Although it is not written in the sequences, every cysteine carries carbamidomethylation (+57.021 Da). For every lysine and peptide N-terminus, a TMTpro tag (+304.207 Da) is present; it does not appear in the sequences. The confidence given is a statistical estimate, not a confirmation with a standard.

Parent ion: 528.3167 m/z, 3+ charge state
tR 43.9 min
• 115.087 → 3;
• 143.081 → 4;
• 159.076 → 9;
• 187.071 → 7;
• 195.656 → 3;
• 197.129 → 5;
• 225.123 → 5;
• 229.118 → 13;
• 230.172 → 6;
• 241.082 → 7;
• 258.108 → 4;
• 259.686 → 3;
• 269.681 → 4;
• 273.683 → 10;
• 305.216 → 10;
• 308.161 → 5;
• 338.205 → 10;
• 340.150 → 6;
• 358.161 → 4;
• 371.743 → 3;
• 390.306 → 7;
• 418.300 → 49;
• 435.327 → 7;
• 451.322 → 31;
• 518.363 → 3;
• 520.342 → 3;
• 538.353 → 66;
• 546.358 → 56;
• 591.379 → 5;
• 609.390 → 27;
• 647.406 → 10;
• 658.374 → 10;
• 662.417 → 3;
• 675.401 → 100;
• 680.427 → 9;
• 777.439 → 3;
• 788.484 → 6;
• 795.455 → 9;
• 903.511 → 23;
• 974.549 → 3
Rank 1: LQELDAASK [very high]
Modified residues: only the fixed ones
Monoisotopic mass: 1581.9223 Da
Bonds covered: 8 of 8
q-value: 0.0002
Species: Homo sapiens
Neutral mass: 1581.928 Da
Order taken from the database: none
Assigned peaks:
* 451.32 = y1+
* 538.35 = y2+
* 269.68 = y2++
* 609.39 = y3+
* 680.43 = y4+
* 795.46 = y5+
* 418.30 = b1+
* 546.36 = b2+
* 675.40 = b3+
* 788.48 = b4+
* 903.51 = b5+
* 974.55 = b6+
* 520.34 = y2-H2O+
* 591.38 = y3-H2O+
* 662.42 = y4-H2O+
* 777.44 = y5-H2O+
* 658.37 = b3-NH3+
* 390.31 = a1+
* 518.36 = a2+
* 647.41 = a3+
* 115.09 = int(AA-CO)
* 143.08 = int(AA)
* 159.08 = int(AS)
* 187.07 = int(DA)
* 229.12 = int(LD)
* 258.11 = int(QE)
* 340.15 = int(ELD-H2O)
* 358.16 = int(ELD)
* 305.22 = tag ion

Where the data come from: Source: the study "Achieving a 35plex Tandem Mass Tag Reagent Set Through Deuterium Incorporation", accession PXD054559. The material is from Homo sapiens. The sample: material: cells. Digestion of the proteins employed trypsin. Fragment ions were generated by HCD.